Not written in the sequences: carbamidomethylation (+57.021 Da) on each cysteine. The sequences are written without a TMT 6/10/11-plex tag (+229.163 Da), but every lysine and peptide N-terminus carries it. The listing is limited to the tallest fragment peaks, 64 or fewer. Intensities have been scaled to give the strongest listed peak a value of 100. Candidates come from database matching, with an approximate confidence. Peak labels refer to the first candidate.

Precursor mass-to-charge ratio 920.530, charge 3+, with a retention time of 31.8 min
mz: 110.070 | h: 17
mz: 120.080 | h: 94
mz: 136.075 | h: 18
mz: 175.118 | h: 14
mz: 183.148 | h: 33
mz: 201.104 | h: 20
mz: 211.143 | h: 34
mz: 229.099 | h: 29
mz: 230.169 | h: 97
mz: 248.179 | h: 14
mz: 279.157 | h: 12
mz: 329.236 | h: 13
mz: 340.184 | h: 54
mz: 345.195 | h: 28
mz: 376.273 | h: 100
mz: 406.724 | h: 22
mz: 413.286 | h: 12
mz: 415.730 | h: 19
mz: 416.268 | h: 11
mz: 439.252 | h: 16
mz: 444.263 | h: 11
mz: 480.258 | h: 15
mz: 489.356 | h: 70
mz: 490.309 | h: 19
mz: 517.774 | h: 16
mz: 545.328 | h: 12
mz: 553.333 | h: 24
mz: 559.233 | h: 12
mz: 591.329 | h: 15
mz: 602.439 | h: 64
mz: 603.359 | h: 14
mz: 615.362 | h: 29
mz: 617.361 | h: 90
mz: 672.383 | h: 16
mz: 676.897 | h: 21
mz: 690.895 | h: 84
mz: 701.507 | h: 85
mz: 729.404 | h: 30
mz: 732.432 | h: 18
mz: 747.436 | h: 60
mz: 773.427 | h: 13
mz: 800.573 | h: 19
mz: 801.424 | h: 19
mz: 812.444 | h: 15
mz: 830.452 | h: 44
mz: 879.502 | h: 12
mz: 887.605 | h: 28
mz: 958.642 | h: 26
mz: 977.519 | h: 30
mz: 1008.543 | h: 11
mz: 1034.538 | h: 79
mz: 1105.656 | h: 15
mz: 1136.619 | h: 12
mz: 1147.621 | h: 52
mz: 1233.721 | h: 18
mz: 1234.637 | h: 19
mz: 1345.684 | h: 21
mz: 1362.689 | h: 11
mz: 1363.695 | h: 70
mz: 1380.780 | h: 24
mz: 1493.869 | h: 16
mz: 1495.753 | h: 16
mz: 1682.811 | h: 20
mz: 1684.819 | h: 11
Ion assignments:
y1+ +K	376.273
y2+ +I	489.356
y3+ +I	602.439
y4+ +V	701.507
y5+ +V	800.573
y6+ +S	887.605
y7+ +A	958.642
b1+ +V	329.236
b2+ +S	416.268
b4+ +AQ	615.362
b5+ +N	729.404
b6+ +T	830.452
b7+ +F	977.519
b8+ +G	1034.538
b9+ +I	1147.621
b11+ +SE	1363.695
b6-H2O+	812.444
b11-H2O+	1345.684
PL-CO internal	183.148
PL internal	211.143
EPL internal	340.184
PLEV internal	439.252
imm. F	120.080
whole tag	230.169
Interpretation: VSAQNTFGISEPLEVASVVIIK
Match confidence: confident
Modified residues: only the fixed ones
Elemental formula: C120[13C]8H213N27[15N]2O37
Share of listed intensity explained: 57%
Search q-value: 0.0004
Observed mass: 2758.568 Da
Residues whose order the peaks leave open: A3-Q4, S10-E11, P12-V15

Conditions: Enzymatic digestion was performed using trypsin. Ion dissociation was performed by HCD.